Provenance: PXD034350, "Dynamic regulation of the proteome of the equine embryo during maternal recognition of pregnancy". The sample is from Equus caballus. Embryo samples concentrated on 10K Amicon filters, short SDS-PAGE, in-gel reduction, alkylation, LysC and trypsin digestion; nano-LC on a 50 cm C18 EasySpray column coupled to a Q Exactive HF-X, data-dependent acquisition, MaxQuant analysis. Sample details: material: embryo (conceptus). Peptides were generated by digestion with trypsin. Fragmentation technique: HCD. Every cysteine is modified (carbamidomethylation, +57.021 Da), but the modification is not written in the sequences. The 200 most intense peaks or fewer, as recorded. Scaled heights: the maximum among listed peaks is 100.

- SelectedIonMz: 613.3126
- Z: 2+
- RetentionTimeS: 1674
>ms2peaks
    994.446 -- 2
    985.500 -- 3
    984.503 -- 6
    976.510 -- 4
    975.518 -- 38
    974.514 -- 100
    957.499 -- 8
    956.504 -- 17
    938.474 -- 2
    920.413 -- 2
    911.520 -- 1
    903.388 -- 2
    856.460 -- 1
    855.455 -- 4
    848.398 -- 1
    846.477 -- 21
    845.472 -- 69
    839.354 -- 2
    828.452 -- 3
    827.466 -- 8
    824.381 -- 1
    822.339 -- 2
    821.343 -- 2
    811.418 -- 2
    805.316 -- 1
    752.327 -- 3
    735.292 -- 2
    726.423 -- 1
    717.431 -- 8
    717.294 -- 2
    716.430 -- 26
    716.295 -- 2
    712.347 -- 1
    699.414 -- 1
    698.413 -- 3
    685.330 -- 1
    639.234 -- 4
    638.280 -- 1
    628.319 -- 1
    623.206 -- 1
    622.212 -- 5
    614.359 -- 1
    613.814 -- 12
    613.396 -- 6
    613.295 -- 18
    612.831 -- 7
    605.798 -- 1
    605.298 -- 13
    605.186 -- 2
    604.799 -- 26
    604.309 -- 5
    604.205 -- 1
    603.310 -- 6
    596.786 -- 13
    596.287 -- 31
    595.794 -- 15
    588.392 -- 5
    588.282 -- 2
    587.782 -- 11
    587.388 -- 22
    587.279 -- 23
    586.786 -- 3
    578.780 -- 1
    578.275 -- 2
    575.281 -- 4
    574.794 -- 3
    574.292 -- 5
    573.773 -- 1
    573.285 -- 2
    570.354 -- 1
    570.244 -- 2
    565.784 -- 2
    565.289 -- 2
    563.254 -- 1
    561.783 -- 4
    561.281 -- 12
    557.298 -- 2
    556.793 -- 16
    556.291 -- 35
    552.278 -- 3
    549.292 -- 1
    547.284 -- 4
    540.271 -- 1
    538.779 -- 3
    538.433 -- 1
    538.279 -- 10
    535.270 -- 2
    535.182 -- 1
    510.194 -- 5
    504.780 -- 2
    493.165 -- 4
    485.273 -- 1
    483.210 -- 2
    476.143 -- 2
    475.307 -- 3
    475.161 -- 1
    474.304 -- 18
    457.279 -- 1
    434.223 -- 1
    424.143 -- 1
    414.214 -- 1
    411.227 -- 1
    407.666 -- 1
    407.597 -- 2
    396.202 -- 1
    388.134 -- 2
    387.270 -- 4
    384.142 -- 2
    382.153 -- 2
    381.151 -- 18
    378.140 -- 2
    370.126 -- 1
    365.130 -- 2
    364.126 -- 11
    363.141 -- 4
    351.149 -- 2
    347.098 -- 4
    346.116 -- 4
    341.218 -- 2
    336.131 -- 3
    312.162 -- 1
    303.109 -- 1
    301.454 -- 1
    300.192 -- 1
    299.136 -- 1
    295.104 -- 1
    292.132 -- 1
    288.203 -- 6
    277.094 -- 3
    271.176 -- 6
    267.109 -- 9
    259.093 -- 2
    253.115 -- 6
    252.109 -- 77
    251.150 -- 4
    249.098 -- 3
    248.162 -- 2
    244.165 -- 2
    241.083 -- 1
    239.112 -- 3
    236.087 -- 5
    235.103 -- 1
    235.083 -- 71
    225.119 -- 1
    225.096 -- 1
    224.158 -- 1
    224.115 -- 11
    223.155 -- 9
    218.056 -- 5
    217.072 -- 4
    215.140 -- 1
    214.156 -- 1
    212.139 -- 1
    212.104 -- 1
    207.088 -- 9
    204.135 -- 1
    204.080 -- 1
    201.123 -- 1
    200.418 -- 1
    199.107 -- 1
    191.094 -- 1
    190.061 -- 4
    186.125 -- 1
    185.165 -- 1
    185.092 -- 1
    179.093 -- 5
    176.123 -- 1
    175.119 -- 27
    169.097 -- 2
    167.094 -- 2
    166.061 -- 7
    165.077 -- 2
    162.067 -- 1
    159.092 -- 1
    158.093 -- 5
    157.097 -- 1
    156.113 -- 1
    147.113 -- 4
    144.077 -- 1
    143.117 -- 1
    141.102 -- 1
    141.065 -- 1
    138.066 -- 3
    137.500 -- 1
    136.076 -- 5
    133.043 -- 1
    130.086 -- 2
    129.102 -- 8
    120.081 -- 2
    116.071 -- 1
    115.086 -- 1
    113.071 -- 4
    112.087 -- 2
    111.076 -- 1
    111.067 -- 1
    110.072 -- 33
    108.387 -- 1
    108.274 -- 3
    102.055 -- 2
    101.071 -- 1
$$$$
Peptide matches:
1. NHEEEISVLR	99%
Mods: none
Intensity explained: 65%
Source protein: Keratin, type I cytoskeletal 19 (A0A3Q2L5E0)
Protein positions: 217-226
Annotated peaks: imm E 102.055, imm H 110.072, imm H isotope 111.076, imm R-NH3 112.087, y1-NH3 158.093, y1 175.119, y1 isotope 176.123, internal-IS 201.123, a2 224.115, a2 isotope 225.119, b2-NH3 235.083, b2-NH3 isotope 236.087, internal-HE-CO 239.112, internal-EE-H2O 241.083, internal-HE-H2O 249.098, b2 252.109, b2 isotope 253.115, internal-EE 259.093, internal-HE 267.109, y2-NH3 271.176, y2 288.203, internal-ISV 300.192, b3-H2O 363.141, b3-NH3 364.126, b3-NH3 isotope 365.130, internal-EEE-H2O 370.126, b3 381.151, b3 isotope 382.153, y3 387.270, internal-EEE 388.134, y4-NH3 457.279, y4 474.304, y4 isotope 475.307, b4-NH3 493.165, b4 510.194, y9-H2O^2+ 547.284, y9^2+ 556.291, y9^2+ isotope 556.793, y9^2+ 2nd isotope 557.298, y5 587.388, y5 isotope 588.392, parent-NH3^2+ 604.799, parent-NH3^2+ isotope 605.298, parent-NH3^2+ 2nd isotope 605.798, b5-NH3 622.212, b5 639.234, y6-H2O 698.413, y6-H2O isotope 699.414, y6 716.430, y6 isotope 717.431, b6-NH3 735.292, b6 752.327, b7-H2O 821.343, y7-H2O 827.466, y7-NH3 828.452, b7 839.354, y7 845.472, y7 isotope 846.477, b8-H2O 920.413, y8-H2O 956.504, y8-H2O isotope 957.499, y8 974.514, y8 isotope 975.518